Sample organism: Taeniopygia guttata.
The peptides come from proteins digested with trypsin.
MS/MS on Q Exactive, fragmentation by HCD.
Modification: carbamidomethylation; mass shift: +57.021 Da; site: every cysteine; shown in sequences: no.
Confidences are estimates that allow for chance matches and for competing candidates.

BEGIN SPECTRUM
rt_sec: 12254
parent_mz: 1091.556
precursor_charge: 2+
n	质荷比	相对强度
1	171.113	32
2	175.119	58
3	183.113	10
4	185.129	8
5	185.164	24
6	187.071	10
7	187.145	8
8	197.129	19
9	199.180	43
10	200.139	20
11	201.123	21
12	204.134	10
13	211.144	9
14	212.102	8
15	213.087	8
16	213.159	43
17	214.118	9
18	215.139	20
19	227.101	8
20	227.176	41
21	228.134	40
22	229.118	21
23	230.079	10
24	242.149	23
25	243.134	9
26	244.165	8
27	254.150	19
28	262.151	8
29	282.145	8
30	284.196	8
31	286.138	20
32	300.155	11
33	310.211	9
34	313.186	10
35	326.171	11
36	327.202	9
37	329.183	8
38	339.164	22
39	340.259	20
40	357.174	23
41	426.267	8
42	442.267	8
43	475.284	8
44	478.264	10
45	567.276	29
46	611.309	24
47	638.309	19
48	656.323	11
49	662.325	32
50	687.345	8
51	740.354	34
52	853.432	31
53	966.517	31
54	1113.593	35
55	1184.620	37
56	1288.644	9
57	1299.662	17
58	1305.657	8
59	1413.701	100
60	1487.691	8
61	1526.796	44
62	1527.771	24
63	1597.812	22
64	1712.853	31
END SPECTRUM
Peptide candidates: {"EGIGLDAINDAFLLESSVYR": "99%"}
Modifications: none
Monoisotopic mass: 2181.0954 Da
Matched intensity: 69%
Backbone bonds with an ion: 15 of 19
Source protein: Farnesyl pyrophosphate synthase (FDPS, H1A1S0)
Protein positions: 114-133
Precursor neutral mass: 2181.097 Da
Order taken from the database: E1-G2, S16-Y19
Annotation: y1+ +R = 175.119; y5+ = 611.309; y6+ +E = 740.354; y7+ +L = 853.432; y8+ +L = 966.517; y9+ +F = 1113.593; y10+ +A = 1184.620; y11+ +D = 1299.662; y12+ +N = 1413.701; y13+ +I = 1526.796; y14+ +A = 1597.812; y15+ +D = 1712.853; b2+ +EG = 187.071; b3+ +I = 300.155; b4+ +G = 357.174; b7+ +LDA = 656.323; b3-H2O+ = 282.145; b4-H2O+ = 339.164; b6-H2O+ = 567.276; b7-H2O+ = 638.309; a4+ = 329.183; int. GI = 171.113; int. AI = 185.129; int. LL-CO = 199.180; int. IN-CO = 200.139; int. LD-CO = 201.123; int. LE-CO = 215.139; int. LL = 227.176; int. IN = 228.134; int. LD = 229.118; int. LE = 243.134; int. IGL = 284.196; int. GLD = 286.138